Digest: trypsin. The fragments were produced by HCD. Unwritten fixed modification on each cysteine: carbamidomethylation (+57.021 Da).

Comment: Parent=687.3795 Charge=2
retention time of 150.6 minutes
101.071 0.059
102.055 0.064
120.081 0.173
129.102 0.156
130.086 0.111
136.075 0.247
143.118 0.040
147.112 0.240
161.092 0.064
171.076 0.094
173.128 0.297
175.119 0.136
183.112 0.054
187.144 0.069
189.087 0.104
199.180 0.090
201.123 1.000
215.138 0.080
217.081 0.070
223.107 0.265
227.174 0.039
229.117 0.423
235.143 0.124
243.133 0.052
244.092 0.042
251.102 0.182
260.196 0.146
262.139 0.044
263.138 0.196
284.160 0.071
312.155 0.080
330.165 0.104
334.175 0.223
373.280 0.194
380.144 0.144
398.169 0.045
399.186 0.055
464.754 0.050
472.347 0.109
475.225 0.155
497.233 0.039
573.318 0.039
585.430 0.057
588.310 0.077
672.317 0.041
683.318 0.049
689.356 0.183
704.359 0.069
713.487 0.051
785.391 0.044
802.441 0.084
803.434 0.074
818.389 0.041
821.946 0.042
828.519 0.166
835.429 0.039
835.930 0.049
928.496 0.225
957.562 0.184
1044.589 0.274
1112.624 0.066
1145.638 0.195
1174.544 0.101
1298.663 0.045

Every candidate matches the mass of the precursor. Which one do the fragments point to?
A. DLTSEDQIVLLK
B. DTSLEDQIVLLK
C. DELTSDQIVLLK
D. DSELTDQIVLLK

A
Matched b and y ion counts: 13 for A, 9 for B, 7 for C and 7 for D.

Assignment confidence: firm, 99%
Matched peaks:
m/z 101.071: Q immonium
m/z 102.055: E immonium
m/z 129.102: y1-H2O+
m/z 130.086: y1-NH3+
m/z 147.112: y1+
m/z 161.092: internal-TS-CO
m/z 171.076: internal-TS-H2O
m/z 187.144: internal-LT-CO
m/z 189.087: internal-TS
m/z 199.180: internal-LL-CO
m/z 201.123: a2+
m/z 215.138: internal-LT
m/z 217.081: internal-SE
m/z 227.174: internal-LL
m/z 229.117: b2+
m/z 244.092: internal-DQ
m/z 260.196: y2+
m/z 312.155: b3-H2O+
m/z 330.165: b3+
m/z 373.280: y3+
m/z 399.186: b4-H2O+
m/z 472.347: y4+
m/z 573.318: y10++
m/z 585.430: y5+
m/z 713.487: y6+
m/z 828.519: y7+
m/z 957.562: y8+
m/z 1044.589: y9+
m/z 1145.638: y10+